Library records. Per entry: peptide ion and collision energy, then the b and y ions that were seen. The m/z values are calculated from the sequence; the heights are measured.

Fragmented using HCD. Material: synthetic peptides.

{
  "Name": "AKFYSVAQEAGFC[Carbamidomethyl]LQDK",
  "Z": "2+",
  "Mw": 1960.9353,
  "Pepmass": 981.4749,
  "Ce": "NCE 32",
  "peaks": [[147.1128, 305, "y1+"], [200.1394, 764, "b2+"], [262.1397, 389, "y2+"], [347.2078, 649, "b3+"], [390.1983, 344, "y3+"], [503.2824, 445, "y4+"], [510.2711, 278, "b4+"], [597.3031, 152, "b5+"], [663.3130, 726, "y5+"], [696.3715, 247, "b6+"], [767.4086, 146, "b7+"], [810.3815, 247, "y6+"], [867.4029, 754, "y7+"], [895.4672, 89, "b8+"], [938.4400, 745, "y8+"], [945.9564, 73, "y16++"], [1024.5098, 101, "b9+"], [1067.4827, 499, "y9+"], [1095.5470, 78, "b10+"], [1152.5684, 49, "b11+"], [1195.5413, 276, "y10+"], [1266.5784, 1000, "y11+"], [1299.6368, 54, "b12+"], [1365.6467, 239, "y12+"], [1452.6787, 511, "y13+"], [1459.6675, 29, "b13+"], [1572.7516, 27, "b14+"], [1615.7421, 262, "y14+"], [1762.8105, 107, "y15+"]]
}

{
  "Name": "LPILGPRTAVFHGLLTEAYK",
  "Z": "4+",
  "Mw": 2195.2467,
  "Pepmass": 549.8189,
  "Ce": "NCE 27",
  "peaks": [[147.1128, 55, "y1+"], [211.1441, 115, "b2+"], [310.1761, 19, "y2+"], [324.2282, 32, "b3+"], [381.2133, 30, "y3+"], [419.2395, 76, "y7++"], [434.9276, 23, "b12+++"], [437.3122, 15, "b4+"], [453.9347, 29, "b13+++"], [491.6294, 19, "b14+++"], [510.2558, 19, "y4+"], [516.2797, 43, "y9++"], [568.3140, 27, "y15+++"], [587.3212, 111, "y16+++"], [589.8138, 18, "y10++"], [611.3035, 56, "y5+"], [625.0159, 312, "y17+++"], [662.7106, 515, "y18+++"], [674.8666, 11, "y12++"], [680.3984, 13, "b13++"], [695.0615, 1000, "y19+++"], [724.3876, 86, "y6+"], [725.3904, 53, "y13++"], [736.9404, 14, "b14++"], [837.4716, 35, "y7+"], [851.9674, 16, "y15++"], [880.4781, 16, "y16++"], [894.4931, 99, "y8+"], [937.0201, 36, "y17++"], [944.0462, 15, "b18++"], [1031.5520, 10, "y9+"]]
}

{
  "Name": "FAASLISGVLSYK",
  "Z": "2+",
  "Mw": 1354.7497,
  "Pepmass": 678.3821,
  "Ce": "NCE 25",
  "peaks": [[147.1128, 40, "y1+"], [219.1128, 693, "b2+"], [290.1499, 301, "b3+"], [310.1761, 76, "y2+"], [377.1819, 164, "b4+"], [397.2082, 203, "y3+"], [433.7527, 7, "y8++"], [490.2660, 258, "b5+"], [510.2922, 121, "y4+"], [533.8108, 10, "y10++"], [569.3293, 32, "y11++"], [603.3501, 128, "b6+"], [604.8479, 9, "y12++"], [609.3607, 40, "y5+"], [666.3821, 385, "y6+"], [690.3821, 41, "b7+"], [747.4036, 9, "b8+"], [753.4141, 978, "y7+"], [846.4720, 32, "b9+"], [866.4982, 1000, "y8+"], [959.5560, 25, "b10+"], [979.5823, 330, "y9+"], [1046.5880, 9, "b11+"], [1066.6143, 419, "y10+"], [1137.6514, 487, "y11+"], [1208.6885, 69, "y12+"]]
}

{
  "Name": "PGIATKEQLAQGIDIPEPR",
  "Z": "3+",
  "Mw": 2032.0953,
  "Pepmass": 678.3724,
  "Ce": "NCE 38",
  "peaks": [[155.0815, 437, "b2+"], [175.1190, 269, "y1+"], [249.6372, 38, "y4++"], [268.1656, 238, "b3+"], [272.1717, 1000, "y2+"], [339.2027, 150, "b4+"], [401.2143, 71, "y3+"], [440.2504, 72, "b5+"], [498.2671, 749, "y4+"], [611.3511, 748, "y5+"], [726.3781, 372, "y6+"], [825.4465, 68, "b8+"], [839.4622, 92, "y7+"], [896.4836, 383, "y8+"], [1024.5422, 136, "y9+"], [1095.5793, 126, "y10+"]]
}

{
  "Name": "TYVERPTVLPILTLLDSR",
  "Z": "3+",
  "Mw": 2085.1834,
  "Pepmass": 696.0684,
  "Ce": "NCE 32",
  "peaks": [[175.1190, 145, "y1+"], [262.1510, 745, "y2+"], [265.1183, 238, "b2+"], [364.1867, 40, "b3+"], [373.6952, 23, "b6++"], [377.1779, 211, "y3+"], [409.2425, 35, "y7++"], [424.2191, 30, "b7++"], [473.7533, 199, "b8++"], [490.2620, 489, "y4+"], [514.3110, 377, "y9++"], [530.2953, 344, "b9++"], [570.8530, 39, "y10++"], [578.8217, 448, "b10++"], [603.3461, 399, "y5+"], [635.3637, 87, "b11++"], [649.3304, 71, "b5+"], [691.9058, 54, "b12++"], [704.3937, 1000, "y6+"], [742.4296, 68, "b13++"], [798.9716, 30, "b14++"], [817.4778, 812, "y7+"], [847.4308, 107, "b7+"], [862.0093, 88, "y15++"], [911.5435, 349, "y16++"], [930.5618, 231, "y8+"], [946.4993, 569, "b8+"], [1027.6146, 725, "y9+"], [1059.5834, 929, "b9+"], [1269.7201, 152, "b11+"], [1382.8042, 32, "b12+"]]
}